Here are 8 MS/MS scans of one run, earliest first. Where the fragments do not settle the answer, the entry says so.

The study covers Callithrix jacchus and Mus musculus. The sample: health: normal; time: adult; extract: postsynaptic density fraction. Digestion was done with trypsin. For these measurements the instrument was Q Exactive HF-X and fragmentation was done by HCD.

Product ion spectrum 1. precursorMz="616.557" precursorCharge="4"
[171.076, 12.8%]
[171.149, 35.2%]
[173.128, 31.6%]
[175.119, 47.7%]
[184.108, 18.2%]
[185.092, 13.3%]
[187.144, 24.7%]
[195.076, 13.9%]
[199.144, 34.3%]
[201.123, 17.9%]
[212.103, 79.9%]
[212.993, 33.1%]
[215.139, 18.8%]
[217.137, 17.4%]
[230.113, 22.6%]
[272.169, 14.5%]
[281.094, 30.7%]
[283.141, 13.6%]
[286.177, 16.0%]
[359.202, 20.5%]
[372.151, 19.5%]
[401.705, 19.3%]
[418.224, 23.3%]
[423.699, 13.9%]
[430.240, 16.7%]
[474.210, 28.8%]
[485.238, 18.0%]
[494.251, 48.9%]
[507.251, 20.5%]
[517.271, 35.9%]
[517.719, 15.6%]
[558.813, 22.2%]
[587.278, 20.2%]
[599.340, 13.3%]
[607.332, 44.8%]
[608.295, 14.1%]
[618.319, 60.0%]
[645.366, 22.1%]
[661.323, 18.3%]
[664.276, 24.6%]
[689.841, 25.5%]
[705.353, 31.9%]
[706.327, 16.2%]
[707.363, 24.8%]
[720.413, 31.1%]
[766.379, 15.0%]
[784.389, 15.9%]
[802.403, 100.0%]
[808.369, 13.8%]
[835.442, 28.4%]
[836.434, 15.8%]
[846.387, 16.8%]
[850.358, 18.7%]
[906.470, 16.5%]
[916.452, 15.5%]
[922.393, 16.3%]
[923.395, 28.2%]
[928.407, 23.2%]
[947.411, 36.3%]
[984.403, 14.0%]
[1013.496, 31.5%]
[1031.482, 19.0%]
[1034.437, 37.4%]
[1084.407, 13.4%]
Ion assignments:
y1 +R 175.119
y2 +P 272.169
y3 +S 359.202
y4 +A 430.240
y5 +S 517.271
y6 +T 618.319
y7 +S 705.353
y8 +P 802.403
y8++ 401.705
y9 +N 916.452
y10 +P 1013.496
y10++ 507.251
b4 494.251
b5 +I 607.332
b6 +I 720.413
b7 +D 835.442
b7++ 418.224
b8 +A 906.470
b12++ 661.323
b13++ +G 689.841
y8-H2O 784.389
y15-NH3++ 706.327
internal-PN-CO 184.108
internal-PS 185.092
internal-PN 212.103
internal-APN 283.141
Candidate peptides:
1. REHAIIDAQSEAGAPNPSTSASPR via the M+1 peak: 99%

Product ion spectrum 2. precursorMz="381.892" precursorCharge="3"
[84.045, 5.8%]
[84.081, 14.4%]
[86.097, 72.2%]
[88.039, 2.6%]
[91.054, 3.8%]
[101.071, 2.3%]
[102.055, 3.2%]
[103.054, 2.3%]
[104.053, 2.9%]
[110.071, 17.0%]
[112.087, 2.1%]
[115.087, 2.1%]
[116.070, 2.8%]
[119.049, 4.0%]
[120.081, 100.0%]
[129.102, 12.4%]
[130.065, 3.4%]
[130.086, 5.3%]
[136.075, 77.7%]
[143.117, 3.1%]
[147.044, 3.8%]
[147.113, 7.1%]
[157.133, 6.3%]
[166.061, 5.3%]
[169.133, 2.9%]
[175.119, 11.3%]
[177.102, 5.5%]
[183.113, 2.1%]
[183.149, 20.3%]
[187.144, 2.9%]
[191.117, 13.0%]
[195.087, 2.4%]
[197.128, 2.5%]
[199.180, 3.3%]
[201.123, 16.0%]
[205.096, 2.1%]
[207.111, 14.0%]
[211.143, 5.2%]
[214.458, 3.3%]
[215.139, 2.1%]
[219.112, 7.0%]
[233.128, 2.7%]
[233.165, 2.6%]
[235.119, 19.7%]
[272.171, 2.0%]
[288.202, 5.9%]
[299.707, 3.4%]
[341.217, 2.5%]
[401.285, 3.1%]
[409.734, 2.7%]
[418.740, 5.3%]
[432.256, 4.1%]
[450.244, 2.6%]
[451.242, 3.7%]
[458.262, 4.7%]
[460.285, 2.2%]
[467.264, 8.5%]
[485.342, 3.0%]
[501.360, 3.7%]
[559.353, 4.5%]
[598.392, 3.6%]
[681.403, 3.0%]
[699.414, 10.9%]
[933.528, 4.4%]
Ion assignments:
y1 +K 147.113
y3 +PP 341.217
y6 +TTR 699.414
y7++ +H 418.740
y8 +P 933.528
y8++ 467.264
b2 +PI 211.143
y1-H2O 129.102
y1-NH3 130.086
y6-H2O 681.403
y7-H2O++ 409.734
y8-H2O++ 458.262
a2 183.149
immonium K-NH3 84.081
immonium L/I 86.097
immonium H 110.071
immonium R-NH3 112.087
Candidate peptides:
1. PIPHTTRPPK: 80%

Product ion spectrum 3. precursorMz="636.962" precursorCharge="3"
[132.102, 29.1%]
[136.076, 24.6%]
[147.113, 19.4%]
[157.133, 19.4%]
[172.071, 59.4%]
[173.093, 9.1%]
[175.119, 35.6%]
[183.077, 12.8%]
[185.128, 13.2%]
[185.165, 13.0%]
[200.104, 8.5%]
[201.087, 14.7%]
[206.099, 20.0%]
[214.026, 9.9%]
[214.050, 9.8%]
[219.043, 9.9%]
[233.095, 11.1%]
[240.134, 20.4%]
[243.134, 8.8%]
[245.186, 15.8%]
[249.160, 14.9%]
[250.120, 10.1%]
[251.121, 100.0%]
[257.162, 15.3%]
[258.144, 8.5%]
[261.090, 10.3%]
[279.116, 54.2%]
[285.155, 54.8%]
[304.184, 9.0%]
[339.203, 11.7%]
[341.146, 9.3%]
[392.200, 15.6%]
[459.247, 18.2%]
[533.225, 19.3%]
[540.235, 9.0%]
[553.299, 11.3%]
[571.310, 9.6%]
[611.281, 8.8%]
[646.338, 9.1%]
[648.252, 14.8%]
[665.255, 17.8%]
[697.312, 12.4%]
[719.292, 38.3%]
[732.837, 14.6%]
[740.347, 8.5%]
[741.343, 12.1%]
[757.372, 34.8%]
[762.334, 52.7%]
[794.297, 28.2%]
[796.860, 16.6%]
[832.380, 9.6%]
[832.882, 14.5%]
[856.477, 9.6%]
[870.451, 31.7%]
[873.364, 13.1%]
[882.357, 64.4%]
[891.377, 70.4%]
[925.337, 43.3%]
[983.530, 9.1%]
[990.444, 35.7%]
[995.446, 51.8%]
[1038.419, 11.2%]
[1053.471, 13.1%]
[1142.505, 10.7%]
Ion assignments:
y1 +K 147.113
y5 665.255
y6 +E 794.297
y7 +M 925.337
y8 +I 1038.419
b6 757.372
b7 +I 870.451
b8 +I 983.530
b6-NH3 740.347
b6-NH3 isotope 741.343
Candidate peptides:
1. KLEEEQIIMEDQNC(cm)K via the M+1 peak: 90%

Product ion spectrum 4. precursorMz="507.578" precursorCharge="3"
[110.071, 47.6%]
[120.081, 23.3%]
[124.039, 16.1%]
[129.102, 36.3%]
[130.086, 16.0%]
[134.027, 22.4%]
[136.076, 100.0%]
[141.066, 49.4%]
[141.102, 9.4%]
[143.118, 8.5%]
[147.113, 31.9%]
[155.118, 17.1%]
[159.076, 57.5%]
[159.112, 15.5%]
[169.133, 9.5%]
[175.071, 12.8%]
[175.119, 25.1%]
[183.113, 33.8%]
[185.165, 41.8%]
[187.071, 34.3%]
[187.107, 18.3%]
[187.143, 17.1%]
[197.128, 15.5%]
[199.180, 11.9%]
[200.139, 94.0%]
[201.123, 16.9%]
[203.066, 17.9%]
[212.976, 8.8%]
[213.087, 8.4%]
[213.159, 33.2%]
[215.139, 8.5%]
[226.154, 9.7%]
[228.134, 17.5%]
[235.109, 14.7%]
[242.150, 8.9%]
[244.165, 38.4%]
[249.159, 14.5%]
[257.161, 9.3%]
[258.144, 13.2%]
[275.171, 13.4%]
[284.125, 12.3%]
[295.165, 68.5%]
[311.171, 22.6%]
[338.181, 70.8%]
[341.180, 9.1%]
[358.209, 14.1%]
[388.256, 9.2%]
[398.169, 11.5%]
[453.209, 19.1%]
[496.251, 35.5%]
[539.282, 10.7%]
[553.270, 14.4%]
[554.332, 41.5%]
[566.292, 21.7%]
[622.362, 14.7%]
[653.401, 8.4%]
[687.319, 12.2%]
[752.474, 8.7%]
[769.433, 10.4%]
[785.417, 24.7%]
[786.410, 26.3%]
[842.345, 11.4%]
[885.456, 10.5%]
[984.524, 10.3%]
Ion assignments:
y1 +R 175.119
y2 +Y 338.181
y3 +N(deam) 453.209
y4 +I 566.292
b5 496.251
b6 +G 553.270
b8 +C(cm)Q 842.345
internal-LAG 242.150
immonium H 110.071
immonium Y 136.076
Candidate peptides:
1. HSSLAGC(cm)QIIN(deam)YR: 99%

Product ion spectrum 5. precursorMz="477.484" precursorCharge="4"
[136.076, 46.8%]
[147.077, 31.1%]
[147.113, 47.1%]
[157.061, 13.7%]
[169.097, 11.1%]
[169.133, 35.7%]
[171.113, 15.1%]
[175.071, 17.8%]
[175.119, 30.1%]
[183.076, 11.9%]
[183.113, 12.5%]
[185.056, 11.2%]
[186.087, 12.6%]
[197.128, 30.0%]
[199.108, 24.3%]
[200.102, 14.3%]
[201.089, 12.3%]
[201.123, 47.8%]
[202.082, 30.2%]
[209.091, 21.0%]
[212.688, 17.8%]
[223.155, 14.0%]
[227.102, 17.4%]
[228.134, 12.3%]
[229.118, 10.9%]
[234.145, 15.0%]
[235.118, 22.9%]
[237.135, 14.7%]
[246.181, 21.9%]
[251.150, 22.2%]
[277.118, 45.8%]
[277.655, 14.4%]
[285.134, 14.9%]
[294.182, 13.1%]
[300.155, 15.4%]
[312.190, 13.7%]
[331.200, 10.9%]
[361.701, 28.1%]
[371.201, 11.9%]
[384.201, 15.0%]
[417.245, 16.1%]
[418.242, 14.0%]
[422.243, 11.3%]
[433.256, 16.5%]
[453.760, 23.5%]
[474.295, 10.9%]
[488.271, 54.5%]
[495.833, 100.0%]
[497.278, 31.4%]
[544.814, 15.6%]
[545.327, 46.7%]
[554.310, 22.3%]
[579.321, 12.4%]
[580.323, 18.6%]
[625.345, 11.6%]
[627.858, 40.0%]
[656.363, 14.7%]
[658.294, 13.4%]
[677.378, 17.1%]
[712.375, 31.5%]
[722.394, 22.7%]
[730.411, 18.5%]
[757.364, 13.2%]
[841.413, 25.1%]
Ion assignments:
y1 +R 175.119
y3 +IE 417.245
y4 +H 554.310
y4++ 277.655
y5 +A 625.345
y6 +S 712.375
y7 +E 841.413
b2 +SN 202.082
b2-NH3 185.056
Candidate peptides:
1. SNMPHLSADIESAHIER: 90%
Specificity: one end was not made by the enzyme

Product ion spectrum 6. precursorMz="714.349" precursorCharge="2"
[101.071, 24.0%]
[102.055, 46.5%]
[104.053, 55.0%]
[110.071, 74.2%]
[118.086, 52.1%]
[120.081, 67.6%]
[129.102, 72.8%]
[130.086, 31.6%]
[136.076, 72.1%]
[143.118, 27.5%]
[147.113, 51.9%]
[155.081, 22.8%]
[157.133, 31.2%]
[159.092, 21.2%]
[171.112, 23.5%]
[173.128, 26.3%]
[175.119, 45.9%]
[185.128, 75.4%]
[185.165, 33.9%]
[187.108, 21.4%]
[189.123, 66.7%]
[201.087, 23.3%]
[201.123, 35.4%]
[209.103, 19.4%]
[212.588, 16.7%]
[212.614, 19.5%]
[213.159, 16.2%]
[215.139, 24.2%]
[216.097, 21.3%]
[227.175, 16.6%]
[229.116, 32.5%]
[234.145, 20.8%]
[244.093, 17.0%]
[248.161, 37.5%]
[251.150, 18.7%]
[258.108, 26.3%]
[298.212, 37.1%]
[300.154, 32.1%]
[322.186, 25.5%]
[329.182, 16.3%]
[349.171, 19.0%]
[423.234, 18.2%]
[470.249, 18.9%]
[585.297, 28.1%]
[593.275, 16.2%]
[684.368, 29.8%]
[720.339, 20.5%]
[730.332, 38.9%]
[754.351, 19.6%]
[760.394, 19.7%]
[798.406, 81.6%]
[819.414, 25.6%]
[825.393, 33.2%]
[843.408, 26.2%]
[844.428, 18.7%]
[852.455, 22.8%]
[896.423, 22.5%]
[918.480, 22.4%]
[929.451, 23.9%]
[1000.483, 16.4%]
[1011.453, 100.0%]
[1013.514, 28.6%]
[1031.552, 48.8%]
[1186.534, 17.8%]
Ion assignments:
y1 +V 118.086
y2 +A 189.123
b2 +AH 209.103
b3 +I 322.186
b4 +T 423.234
b7 +LGC(cm) 754.351
b8 +A 825.393
b9 +A 896.423
b10 +D 1011.453
y2-H2O 171.112
y3-H2O 300.154
internal-AAD 258.108
immonium E 102.055
immonium H 110.071
Candidate peptides:
1. AHITLGC(cm)AADVEAV: 99%
Specificity: one end was not made by the enzyme

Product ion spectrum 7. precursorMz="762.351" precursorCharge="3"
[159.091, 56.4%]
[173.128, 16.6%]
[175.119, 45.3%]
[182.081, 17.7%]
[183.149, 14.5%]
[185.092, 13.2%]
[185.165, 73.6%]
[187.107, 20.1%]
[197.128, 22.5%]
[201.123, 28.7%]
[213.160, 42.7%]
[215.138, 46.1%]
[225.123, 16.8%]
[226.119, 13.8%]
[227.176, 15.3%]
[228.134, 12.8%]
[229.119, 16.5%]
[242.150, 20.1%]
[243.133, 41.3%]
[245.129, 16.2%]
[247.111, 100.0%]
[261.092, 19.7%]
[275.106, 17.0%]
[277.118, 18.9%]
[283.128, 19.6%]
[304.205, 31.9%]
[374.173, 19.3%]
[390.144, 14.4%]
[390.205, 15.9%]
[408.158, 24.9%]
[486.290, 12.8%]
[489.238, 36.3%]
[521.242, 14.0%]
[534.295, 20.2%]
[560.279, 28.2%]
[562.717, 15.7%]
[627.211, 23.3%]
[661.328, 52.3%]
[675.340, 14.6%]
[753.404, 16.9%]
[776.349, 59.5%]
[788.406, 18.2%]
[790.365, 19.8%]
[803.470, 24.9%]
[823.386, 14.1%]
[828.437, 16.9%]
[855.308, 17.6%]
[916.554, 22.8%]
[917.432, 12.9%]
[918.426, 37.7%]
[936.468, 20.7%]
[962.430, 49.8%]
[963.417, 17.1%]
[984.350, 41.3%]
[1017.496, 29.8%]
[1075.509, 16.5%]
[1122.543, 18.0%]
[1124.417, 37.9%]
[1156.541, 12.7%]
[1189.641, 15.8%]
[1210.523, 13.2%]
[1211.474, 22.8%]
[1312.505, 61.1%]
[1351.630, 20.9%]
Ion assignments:
y1 +R 175.119
y4 +GQE 489.238
y4++ 245.129
y5 +A 560.279
y6 +T 661.328
y7 +D 776.349
y8 +W 962.430
y9 +I 1075.509
y11 +FE 1351.630
b2 +C(cm)L 275.106
b10 1210.523
b16-H2O++ 918.426
a2 247.111
internal-FEI 390.205
immonium W 159.091
Candidate peptides:
1. C(cm)LDDTTVKFEIWDTAGQER: 99%
Specificity: one end was not made by the enzyme

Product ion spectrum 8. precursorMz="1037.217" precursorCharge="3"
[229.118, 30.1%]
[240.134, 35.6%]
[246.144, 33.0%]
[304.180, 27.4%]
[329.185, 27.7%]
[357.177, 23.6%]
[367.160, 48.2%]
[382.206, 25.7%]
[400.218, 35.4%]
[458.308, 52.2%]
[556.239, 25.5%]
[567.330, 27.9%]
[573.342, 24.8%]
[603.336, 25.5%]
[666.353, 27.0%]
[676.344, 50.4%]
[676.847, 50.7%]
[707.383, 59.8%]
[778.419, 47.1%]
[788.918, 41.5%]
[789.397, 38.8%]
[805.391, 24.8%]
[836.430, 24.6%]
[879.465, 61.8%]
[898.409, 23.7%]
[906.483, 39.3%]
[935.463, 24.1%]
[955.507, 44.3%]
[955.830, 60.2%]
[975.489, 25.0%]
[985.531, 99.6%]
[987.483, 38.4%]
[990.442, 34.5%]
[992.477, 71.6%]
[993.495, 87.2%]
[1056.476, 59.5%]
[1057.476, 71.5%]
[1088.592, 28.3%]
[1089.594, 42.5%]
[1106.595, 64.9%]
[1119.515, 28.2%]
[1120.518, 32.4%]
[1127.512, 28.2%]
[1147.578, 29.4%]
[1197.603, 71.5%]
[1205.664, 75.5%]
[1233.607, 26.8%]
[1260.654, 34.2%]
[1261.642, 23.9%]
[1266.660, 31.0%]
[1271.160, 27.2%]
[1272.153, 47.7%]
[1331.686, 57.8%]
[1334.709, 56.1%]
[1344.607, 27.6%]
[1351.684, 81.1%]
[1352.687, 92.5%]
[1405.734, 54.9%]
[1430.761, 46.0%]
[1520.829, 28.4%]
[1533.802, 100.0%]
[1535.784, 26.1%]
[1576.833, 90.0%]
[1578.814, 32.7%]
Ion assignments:
y2 +VQ 246.144
y5 +HLA 567.330
y11 1266.660
y14 +PNV 1576.833
y14++ 788.918
b4 329.185
b5 +A 400.218
b8 +VAH 707.383
b9 +A 778.419
b10 +Q 906.483
b12 +SL 1106.595
b13 +V 1205.664
b13++ 603.336
b14 +E 1334.709
b15 +A 1405.734
b16 +Q 1533.802
b25++ 1272.153
y2-NH3 229.118
y16-H2O++ 879.465
y23-H2O++ 1261.642
b3-H2O 240.134
b5-H2O 382.206
b11-H2O 975.489
b12-H2O 1088.592
b26-H2O++ 1331.686
Candidate peptides:
1. GSLAAVAHAQSLVEAQPNVDKLVEDHLAVQ: 90%
Specificity: one end was not made by the enzyme